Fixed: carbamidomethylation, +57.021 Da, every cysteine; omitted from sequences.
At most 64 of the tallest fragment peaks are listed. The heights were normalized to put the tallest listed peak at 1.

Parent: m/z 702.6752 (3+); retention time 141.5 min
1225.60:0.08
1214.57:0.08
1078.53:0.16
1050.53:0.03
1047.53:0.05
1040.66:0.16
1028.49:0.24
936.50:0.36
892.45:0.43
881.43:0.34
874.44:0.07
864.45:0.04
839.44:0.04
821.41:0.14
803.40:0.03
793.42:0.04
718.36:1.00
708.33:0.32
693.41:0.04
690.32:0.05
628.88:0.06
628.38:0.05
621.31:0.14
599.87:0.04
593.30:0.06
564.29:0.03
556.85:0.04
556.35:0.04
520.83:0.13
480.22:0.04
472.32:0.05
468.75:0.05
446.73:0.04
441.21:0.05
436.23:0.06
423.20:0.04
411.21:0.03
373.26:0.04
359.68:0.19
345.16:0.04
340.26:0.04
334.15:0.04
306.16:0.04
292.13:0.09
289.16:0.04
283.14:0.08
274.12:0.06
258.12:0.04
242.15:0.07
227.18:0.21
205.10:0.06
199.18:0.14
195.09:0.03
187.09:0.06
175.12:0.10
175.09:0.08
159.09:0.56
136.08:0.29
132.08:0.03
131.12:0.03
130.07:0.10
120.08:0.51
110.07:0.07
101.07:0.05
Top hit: HGLDGIDIAWFYPGQFGGR [99%]
PTMs: none
Formula: C99H136N26O26
Mass error: -3.9 ppm
Explained intensity: 72%
Protein: AAEL003110-PA (AaeL_AAEL003110, Q17GD7)
Position in protein: 591-609
Protein's organism: Aedes aegypti
Annotated peaks:
1225.60:0.08 (b11)
1214.57:0.08 (y10)
1078.53:0.16 (b10)
1050.53:0.03 (a10)
1047.53:0.05 (?)
1040.66:0.16 (?)
1028.49:0.24 (y9)
936.50:0.36 (?)
892.45:0.43 (b9)
881.43:0.34 (y8)
874.44:0.07 (b9-H2O)
864.45:0.04 (a9)
839.44:0.04 (?)
821.41:0.14 (b8)
803.40:0.03 (b8-H2O)
793.42:0.04 (a8)
718.36:1.00 (y7)
708.33:0.32 (b7)
693.41:0.04 (?)
690.32:0.05 (b7-H2O)
628.88:0.06 (?)
628.38:0.05 (?)
621.31:0.14 (y6)
599.87:0.04 (?)
593.30:0.06 (b6)
564.29:0.03 (y5)
556.85:0.04 (?)
556.35:0.04 (?)
520.83:0.13 (?)
480.22:0.04 (b5)
472.32:0.05 (?)
468.75:0.05 (?)
446.73:0.04 (b9++)
441.21:0.05 (?)
436.23:0.06 (y4)
423.20:0.04 (b4)
411.21:0.03 (b8++)
373.26:0.04 (?)
359.68:0.19 (y7++)
345.16:0.04 (?)
340.26:0.04 (?)
334.15:0.04 (internal WF)
306.16:0.04 (internal WF-CO)
292.13:0.09 (?)
289.16:0.04 (y3)
283.14:0.08 (internal PGQ)
274.12:0.06 (?)
258.12:0.04 (internal AW)
242.15:0.07 (?)
227.18:0.21 (?)
205.10:0.06 (internal FG)
199.18:0.14 (?)
195.09:0.03 (b2)
187.09:0.06 (?)
175.12:0.10 (y1)
175.09:0.08 (?)
159.09:0.56 (imm. W)
136.08:0.29 (imm. Y)
132.08:0.03 (?)
131.12:0.03 (?)
130.07:0.10 (?)
120.08:0.51 (imm. F)
110.07:0.07 (imm. H)
101.07:0.05 (imm. Q)

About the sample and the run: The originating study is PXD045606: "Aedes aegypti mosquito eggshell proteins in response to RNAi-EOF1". The sample material stems from Aedes aegypti aegypti. Aedes aegypti females were injected with dsRNA against eggshell organizing factor 1 (EOF1) or a firefly luciferase control, then blood fed. Eggshells from mature follicles were isolated and their proteins compared by proteomics to find proteins changed by EOF1 knockdown. The sample was digested using trypsin. What were the spectra measured on? Q Exactive Plus.